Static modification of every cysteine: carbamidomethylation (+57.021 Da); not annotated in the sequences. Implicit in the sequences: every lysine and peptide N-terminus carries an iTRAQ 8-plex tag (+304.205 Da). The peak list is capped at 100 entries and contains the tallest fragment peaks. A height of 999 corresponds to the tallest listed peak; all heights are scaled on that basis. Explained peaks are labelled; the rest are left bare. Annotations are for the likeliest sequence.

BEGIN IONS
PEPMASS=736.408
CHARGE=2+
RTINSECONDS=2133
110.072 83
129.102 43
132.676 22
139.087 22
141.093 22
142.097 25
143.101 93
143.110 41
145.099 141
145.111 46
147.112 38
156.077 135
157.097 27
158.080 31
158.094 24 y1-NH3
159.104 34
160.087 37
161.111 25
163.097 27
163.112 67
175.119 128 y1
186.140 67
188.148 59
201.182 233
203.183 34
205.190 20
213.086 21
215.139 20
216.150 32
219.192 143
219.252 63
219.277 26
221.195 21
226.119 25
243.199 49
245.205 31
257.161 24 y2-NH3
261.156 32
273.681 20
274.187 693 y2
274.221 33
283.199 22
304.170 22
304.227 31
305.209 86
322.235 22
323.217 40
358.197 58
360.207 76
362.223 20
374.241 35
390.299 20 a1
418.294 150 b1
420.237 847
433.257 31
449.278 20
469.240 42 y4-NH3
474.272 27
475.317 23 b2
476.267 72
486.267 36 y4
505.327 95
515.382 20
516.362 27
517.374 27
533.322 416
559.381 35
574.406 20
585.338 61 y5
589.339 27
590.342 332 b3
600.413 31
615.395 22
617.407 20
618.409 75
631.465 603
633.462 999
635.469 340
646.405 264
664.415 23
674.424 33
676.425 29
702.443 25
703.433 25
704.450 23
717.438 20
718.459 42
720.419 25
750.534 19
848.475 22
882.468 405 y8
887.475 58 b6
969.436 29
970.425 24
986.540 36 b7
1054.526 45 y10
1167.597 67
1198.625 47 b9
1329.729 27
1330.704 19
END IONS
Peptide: LGDPAEVPDVR (high, 99%)
Modified residues: only the fixed ones
Monoisotopic mass: 1470.7985 Da
Matched intensity: 24%
Backbone bonds with an ion: 7 of 10
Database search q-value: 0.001
Organism: Penaeus vannamei
Order not shown by the fragments: P4-E6, P8-D9

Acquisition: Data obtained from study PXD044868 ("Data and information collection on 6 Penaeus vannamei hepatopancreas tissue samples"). The sample derives from Penaeus vannamei. Digestion protease: trypsin. The mass spectrometer used for acquisition was Q Exactive HF.